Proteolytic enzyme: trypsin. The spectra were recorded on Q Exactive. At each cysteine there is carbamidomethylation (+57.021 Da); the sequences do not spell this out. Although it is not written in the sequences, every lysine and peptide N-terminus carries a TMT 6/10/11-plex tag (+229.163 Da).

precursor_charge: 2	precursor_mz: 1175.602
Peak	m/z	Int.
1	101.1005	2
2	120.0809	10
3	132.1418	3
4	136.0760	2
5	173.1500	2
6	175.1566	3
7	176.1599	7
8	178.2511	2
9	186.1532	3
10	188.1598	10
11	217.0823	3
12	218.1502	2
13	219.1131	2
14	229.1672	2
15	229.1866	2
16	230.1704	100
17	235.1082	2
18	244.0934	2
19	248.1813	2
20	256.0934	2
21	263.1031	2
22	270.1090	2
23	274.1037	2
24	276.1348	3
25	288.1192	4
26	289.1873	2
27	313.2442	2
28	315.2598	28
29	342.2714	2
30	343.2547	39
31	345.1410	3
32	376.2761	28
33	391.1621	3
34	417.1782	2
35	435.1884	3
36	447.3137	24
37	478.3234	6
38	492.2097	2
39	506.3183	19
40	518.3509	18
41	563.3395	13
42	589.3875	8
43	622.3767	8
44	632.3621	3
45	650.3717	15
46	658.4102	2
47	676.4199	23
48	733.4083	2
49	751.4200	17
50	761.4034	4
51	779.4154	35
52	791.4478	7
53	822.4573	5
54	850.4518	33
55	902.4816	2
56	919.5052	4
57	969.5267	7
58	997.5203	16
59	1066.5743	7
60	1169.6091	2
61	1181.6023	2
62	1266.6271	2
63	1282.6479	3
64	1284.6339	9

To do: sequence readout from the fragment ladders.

The neutral mass is 2349.189 Da for the 2+ precursor at m/z 1175.602.

Start at 19.018 (water plus a proton) and follow the y series from the C-terminus:
y1 376.2761: +357.2583 = K(+229.16)
y2 447.3137: +71.0376 = A
y3 518.3509: +71.0372 = A
y4 589.3875: +71.0366 = A
y5 676.4199: +87.0324 = S
y6 791.4478: +115.0279 = D
y7 919.5052: +128.0574 = Q
y8 1066.5743: +147.0691 = F
y9 1181.6023: +115.0280 = D
y10 1282.6479: +101.0456 = T
Subtracting the last y ion from MH+: 1067.55 = an unread stretch

The b ladder begins at 1.007 (a proton) and is read from the N-terminus:
b1 343.2547: +342.2474 = L/I with the terminal +229.16
b2 506.3183: +163.0636 = Y
b3 563.3395: +57.0212 = G
b4 650.3717: +87.0322 = S
b5 779.4154: +129.0437 = E
b6 850.4518: +71.0364 = A
b7 997.5203: +147.0685 = F
b9 1169.6091: +172.0888 = perhaps A + T (order unknown)
b10 1284.6339: +115.0248 = D

Across the two ladders, b 997.5203 to the complement of y 1282.6479: 71.04 = A

The match is LYGSEAFATDFQDSAAAK (calculated mass 2349.189 Da). The steps do not tell L from I, so the letters chosen there are not shown by the ladders.

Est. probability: 99%
Fragment matches: 376.2761 = y1; 447.3137 = y2; 518.3509 = y3; 589.3875 = y4; 676.4199 = y5; 791.4478 = y6; 919.5052 = y7; 1066.5743 = y8; 1181.6023 = y9; 1282.6479 = y10; 343.2547 = b1; 506.3183 = b2; 563.3395 = b3; 650.3717 = b4; 779.4154 = b5; 850.4518 = b6; 997.5203 = b7; 1169.6091 = b9; 1284.6339 = b10; 658.4102 = y5-18; 902.4816 = y7-17; 632.3621 = b4-18; 761.4034 = b5-18; 1266.6271 = b10-18; 315.2598 = a1; 478.3234 = a2; 622.3767 = a4; 751.4200 = a5; 822.4573 = a6; 969.5267 = a7; 217.0823 = SE internal; 219.1131 = AF internal; 235.1082 = DF-28 internal; 244.0934 = QD internal; 256.0934 = GSE-18 internal; 263.1031 = DF internal; 270.1090 = SEA-18 internal; 274.1037 = GSE internal; 276.1348 = FQ internal; 288.1192 = SEA internal; 345.1410 = GSEA internal; 391.1621 = DFQ internal; 435.1884 = SEAF internal; 492.2097 = TDFQ internal; 120.0809 = immonium F; 136.0760 = immonium Y; 230.1704 = intact tag